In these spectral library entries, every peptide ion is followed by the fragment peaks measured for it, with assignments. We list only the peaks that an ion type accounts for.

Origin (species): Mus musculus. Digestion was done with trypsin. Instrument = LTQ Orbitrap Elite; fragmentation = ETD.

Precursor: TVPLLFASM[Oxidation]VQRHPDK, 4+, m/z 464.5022
• 131.094 151 (z1+)
• 318.671 152 (z5++)
• 382.700 292 (z6++)
• 428.287 297 (c4+)
• 480.233 230 (z4+)
• 505.751 211 (z8++)
• 541.369 214 (c5+)
• 549.273 122 (z9++)
• 658.320 225 (z11++)
• 688.885 130 (c12++)
• 714.859 219 (z12++)
• 715.364 241 (z12++ iso1)
• 765.401 127 (z6+H+)
• 846.515 167 (c8+)
• 863.451 1000 (z7+)
• 869.463 124 (z15++)
• 869.961 202 (z15++ iso1)
• 870.464 235 (z15++ iso2)
• 1092.598 179 (c10+)
• 1220.663 128 (c11+)
• 1725.889 156 (c15+)
Match probability: 99%